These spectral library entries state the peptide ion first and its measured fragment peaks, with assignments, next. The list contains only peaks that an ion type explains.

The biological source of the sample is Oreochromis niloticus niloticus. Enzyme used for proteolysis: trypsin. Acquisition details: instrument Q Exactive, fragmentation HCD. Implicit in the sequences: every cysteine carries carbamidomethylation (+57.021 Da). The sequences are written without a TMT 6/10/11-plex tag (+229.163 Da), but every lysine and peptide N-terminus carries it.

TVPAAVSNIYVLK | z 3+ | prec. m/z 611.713
136.076 576 imm Y
230.170 999 whole tag
331.218 57 b1
376.275 941 y1
430.285 163 b2
489.359 383 y2
588.428 224 y3
598.376 191 b4
669.413 386 b5
751.493 190 y4
768.481 62 b6
969.555 81 b8
Probability: 0.99